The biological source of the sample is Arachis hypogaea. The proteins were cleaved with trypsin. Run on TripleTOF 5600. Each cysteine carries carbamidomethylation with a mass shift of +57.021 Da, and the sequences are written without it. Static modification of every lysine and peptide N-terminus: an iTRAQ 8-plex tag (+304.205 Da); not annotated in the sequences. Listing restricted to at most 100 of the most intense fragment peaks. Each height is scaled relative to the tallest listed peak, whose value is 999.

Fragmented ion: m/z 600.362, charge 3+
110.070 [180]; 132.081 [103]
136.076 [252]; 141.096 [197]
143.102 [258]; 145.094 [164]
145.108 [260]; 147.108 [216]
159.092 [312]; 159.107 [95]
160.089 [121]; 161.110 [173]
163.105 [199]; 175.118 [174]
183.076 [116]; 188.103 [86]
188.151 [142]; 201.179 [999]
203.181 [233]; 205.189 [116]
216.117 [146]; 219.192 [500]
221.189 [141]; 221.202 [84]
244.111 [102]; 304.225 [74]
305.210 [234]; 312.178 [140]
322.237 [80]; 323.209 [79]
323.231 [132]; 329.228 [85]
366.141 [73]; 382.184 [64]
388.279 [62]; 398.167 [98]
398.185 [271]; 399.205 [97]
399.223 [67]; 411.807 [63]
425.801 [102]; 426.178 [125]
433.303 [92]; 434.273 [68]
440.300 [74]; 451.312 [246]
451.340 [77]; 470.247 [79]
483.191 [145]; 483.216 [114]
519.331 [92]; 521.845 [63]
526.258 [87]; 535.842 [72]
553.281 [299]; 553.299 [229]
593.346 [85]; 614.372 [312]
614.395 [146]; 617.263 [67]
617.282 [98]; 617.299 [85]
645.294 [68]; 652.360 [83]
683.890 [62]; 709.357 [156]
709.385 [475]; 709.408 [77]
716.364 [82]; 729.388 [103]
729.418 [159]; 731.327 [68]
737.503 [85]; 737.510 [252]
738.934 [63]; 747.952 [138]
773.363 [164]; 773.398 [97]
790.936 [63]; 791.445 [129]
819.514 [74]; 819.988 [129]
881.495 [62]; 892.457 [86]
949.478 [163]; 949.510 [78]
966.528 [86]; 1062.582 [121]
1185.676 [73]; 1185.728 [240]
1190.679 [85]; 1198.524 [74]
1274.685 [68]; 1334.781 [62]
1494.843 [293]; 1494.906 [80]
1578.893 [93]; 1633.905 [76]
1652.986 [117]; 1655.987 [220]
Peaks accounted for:
451.312 y1 +K
614.372 y2 +Y
729.418 y3 +D
892.457 y4 +Y
949.478 y5 +G
1062.582 y6 +L
737.510 b1 +K
425.801 b2++ +L
535.842 b4++ +GY
1185.728 b5 +D
433.303 y1-H2O
136.076 imm. Y
305.210 whole tag
Potential peptides:
1. KLGYDYK	0.90
Chemical formula: C63[13C]21H135N18[15N]3O21
Monoisotopic mass: 1798.0757 Da
Intensity explained: 16%
Bonds covered: 6 of 6
Measured neutral mass: 1798.064 Da